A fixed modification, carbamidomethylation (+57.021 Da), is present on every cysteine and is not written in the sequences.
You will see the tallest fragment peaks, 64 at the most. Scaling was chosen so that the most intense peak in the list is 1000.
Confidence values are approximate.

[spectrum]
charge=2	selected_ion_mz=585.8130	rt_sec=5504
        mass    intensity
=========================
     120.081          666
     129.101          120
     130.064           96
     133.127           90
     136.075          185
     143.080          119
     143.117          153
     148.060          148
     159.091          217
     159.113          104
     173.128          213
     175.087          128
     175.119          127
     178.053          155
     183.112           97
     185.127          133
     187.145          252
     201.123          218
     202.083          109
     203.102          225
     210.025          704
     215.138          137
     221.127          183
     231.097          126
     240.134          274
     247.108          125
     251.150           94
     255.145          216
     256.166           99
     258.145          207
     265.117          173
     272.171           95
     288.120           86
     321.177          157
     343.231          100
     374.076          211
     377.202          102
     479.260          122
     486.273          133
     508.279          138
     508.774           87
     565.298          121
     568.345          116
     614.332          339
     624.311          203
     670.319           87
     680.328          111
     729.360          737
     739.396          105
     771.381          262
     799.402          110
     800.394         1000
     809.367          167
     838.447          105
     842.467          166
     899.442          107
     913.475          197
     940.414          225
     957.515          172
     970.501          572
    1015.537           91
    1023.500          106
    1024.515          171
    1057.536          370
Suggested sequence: LSGLADQMVAR(+10.01)
Chance of being right: 99%
Could also be: n/a
Intensity explained: 36%
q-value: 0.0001
Source protein: CD2 antigen cytoplasmic tail-binding protein 2 (CD2BP2, O95400)
Position in protein: 202-212
Protein's organism: Homo sapiens
Order not shown by the fragments: M8-V9
Fragment annotation:
173.128  a2
183.112  b2-H2O
185.127  y1
201.123  b2
240.134  b3-H2O
256.166  y2
258.145  b3
486.273  y4
614.332  y5
729.360  y6
800.394  y7
913.475  y8
970.501  y9
1057.536  y10

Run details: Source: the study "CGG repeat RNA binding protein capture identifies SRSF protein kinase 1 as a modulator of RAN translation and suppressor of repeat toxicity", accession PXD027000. Biological source: Homo sapiens. Sample conditions: strain: HEK293T; material: cells; extract: FLAG pull-down of PP7-tagged RNA. The proteins had been digested by trypsin. Acquisition: HCD on Orbitrap Fusion.